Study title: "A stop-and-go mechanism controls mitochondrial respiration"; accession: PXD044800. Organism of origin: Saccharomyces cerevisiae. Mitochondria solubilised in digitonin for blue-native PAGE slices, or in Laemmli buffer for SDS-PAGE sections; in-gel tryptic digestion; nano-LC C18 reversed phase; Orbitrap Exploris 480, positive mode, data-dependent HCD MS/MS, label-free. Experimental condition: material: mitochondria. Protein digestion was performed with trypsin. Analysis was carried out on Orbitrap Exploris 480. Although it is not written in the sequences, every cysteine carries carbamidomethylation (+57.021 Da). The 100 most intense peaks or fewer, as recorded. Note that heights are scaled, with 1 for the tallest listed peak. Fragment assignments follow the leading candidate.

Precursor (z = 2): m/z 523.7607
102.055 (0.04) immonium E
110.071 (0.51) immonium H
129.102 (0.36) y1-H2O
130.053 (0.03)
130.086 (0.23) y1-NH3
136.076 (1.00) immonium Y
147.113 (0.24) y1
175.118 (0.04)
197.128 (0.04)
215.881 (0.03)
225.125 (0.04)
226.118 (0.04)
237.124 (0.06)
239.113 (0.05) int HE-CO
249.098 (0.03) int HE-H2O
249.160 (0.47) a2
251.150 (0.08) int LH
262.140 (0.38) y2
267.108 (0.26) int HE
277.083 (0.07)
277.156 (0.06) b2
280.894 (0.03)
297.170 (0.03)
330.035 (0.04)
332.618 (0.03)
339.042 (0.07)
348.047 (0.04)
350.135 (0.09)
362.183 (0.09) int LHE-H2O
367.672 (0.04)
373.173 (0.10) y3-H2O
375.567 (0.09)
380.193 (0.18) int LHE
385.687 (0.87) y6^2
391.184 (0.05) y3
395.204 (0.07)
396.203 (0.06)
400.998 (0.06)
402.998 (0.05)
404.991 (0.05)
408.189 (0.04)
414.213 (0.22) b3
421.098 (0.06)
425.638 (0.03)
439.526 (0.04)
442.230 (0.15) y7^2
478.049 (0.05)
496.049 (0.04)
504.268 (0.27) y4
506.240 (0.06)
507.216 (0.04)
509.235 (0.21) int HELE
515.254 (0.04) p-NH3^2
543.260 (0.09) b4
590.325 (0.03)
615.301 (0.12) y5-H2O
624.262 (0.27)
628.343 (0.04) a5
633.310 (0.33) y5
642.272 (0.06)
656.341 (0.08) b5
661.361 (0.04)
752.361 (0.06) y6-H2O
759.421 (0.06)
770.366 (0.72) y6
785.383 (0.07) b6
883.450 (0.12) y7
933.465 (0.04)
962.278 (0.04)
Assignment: YLHELEDK
Certainty: firm
Chemical formula: C47H71N11O16
Calculated monoisotopic mass: 1045.5080 Da
Precursor mass error: -1.1 ppm
Explained intensity: 79%
Backbone bonds with an ion: 7 of 7
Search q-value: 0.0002
Protein: Mitochondrial 15S rRNA processing factor CCM1 (CCM1, P48237)
Protein positions: 426-433
Protein's organism: Saccharomyces cerevisiae
Residues the ladder does not order: none